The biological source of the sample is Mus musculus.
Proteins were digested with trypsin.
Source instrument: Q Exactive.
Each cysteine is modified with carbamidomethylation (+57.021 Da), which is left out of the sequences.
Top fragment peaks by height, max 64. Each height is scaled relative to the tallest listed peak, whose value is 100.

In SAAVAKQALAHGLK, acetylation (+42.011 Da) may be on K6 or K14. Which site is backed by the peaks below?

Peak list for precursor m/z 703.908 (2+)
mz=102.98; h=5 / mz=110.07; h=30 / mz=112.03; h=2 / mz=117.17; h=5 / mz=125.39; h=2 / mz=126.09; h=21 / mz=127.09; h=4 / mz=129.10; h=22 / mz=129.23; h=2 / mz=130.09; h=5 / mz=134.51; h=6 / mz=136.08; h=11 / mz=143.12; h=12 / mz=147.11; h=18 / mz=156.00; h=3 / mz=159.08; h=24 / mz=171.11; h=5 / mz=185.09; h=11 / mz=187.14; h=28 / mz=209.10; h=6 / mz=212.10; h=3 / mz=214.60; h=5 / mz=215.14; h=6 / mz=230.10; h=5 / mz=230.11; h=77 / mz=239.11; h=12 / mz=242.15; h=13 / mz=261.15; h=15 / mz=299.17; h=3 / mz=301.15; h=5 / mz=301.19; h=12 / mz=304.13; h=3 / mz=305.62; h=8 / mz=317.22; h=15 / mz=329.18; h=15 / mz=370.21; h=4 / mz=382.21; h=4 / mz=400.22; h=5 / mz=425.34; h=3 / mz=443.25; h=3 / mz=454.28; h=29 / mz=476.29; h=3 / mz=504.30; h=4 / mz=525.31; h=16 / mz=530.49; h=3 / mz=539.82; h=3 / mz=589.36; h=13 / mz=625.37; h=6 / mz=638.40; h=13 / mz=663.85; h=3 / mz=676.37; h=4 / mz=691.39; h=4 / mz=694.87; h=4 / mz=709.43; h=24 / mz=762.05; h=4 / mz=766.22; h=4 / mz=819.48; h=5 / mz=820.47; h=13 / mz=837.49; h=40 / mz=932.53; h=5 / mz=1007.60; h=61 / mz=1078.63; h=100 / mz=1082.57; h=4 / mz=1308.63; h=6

ion(s): y4 at 454.28, y7 at 709.43 and y8 at 837.49 | fits: K6 | does not fit: K14. Assigned site K6: SAAVAK[Acetyl]QALAHGLK.

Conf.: high, 99%
Fragment matches: 110.07 = imm H | 126.09 = imm K(ac)-NH3 | 129.10 = y1-H2O | 130.09 = y1-NH3 | 143.12 = imm K(ac) | 147.11 = y1 | 159.08 = b2 | 171.11 = AV internal | 209.10 = AH internal | 212.10 = b3-H2O | 230.11 = b3 | 242.15 = AK[Acetyl] internal | 299.17 = K[Acetyl]Q internal | 301.19 = a4 | 317.22 = y3 | 329.18 = b4 | 370.21 = AK[Acetyl]Q internal | 382.21 = b5-H2O | 400.22 = b5 | 454.28 = y4 | 504.30 = y9(2+) | 525.31 = y5 | 539.82 = y10(2+) | 589.36 = y11(2+) | 638.40 = y6 | 709.43 = y7 | 820.47 = y8-NH3 | 837.49 = y8 | 1007.60 = y9 | 1078.63 = y10